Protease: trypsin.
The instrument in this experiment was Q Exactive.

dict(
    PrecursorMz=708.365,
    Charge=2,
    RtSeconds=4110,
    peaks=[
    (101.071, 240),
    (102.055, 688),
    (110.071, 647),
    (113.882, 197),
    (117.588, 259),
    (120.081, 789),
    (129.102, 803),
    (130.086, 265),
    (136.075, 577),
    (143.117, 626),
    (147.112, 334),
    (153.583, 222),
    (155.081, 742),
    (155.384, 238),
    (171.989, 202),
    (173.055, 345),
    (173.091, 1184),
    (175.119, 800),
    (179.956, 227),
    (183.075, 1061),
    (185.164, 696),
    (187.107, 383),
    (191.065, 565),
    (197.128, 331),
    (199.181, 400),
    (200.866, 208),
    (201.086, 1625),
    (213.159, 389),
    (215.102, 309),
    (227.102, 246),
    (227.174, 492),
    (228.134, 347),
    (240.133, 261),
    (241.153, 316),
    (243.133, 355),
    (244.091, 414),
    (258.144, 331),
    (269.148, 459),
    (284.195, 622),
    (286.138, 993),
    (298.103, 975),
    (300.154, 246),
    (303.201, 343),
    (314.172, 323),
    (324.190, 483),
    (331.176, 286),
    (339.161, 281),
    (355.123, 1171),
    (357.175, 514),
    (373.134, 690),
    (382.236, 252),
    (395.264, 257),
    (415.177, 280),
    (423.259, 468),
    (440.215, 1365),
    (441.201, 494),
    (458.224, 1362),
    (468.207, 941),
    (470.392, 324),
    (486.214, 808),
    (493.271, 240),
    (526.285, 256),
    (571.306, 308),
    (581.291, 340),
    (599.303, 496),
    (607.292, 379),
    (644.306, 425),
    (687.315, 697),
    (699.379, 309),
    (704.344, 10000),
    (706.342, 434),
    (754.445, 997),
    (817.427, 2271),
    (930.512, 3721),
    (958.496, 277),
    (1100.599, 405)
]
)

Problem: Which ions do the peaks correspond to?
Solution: 102.055: a1; 120.081: imm F; 155.081: internal PG; 173.055: internal DG; 173.091: a2; 175.119: y1; 183.075: b2-H2O; 199.181: internal IL-CO; 201.086: b2; 227.174: internal IL; 244.091: internal ADG; 284.195: internal GIL; 286.138: internal DGI; 298.103: b3-H2O; 355.123: b4-H2O; 357.175: internal ADGI; 373.134: b4; 458.224: a5; 468.207: b5-H2O; 486.214: b5; 571.306: a6; 581.291: b6-H2O; 599.303: b6; 607.292: y6; 687.315: y7-NH3; 704.344: y7; 817.427: y8; 930.512: y9

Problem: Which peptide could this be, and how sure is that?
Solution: {"EADGILIPGGFGNR": 0.99}

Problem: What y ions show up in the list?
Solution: y1, y6, y7, y8 and y9.

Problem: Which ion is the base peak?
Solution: m/z 704.344 corresponds to y7, i.e. the last 7 residues (PGGFGNR), charge 1+.

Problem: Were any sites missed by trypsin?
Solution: None were missed.